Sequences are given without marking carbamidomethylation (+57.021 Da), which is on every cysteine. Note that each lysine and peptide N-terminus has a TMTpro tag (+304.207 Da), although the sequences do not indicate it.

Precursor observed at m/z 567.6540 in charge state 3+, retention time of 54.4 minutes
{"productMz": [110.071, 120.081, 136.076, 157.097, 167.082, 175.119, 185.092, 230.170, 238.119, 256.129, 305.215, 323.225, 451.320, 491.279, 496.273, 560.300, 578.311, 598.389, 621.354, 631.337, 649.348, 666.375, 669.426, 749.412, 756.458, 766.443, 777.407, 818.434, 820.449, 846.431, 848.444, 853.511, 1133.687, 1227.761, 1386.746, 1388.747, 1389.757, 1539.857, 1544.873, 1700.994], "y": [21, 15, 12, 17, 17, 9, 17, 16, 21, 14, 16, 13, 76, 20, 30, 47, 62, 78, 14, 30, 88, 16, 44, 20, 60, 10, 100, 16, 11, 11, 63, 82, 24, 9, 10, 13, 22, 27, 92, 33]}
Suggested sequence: GESAQAPSAFK [0.99]
Calculated mass: 1699.9390 Da | Matched intensity: 70% | From protein: Microtubule-associated protein 2 (Map2, P15146) | Residues: 1518-1528 | Organism: Rattus norvegicus | Order taken from the database: G1-E2
Peaks accounted for: 451.320 -> y1; 598.389 -> y2; 669.426 -> y3; 756.458 -> y4; 853.511 -> y5; 491.279 -> b2; 578.311 -> b3; 649.348 -> b4; 777.407 -> b5; 848.444 -> b6; 560.300 -> b3-H2O; 631.337 -> b4-H2O; 621.354 -> a4; 749.412 -> a5; 820.449 -> a6; 157.097 -> int. PS-CO; 167.082 -> int. PS-H2O; 185.092 -> int. PS; 238.119 -> int. APS-H2O; 256.129 -> int. APS; 120.081 -> imm. F; 305.215 -> intact tag

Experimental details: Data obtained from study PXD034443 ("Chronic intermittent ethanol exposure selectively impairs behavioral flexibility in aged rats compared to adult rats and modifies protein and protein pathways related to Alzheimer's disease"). This one is from Rattus norvegicus. Sample details: material: hippocampus; time: young adult (8 weeks old at start); tmt mix: ethanol gavage and water gavage rats; fraction: 1. Proteins were digested with trypsin. Mass spectrometer used: Q Exactive HF.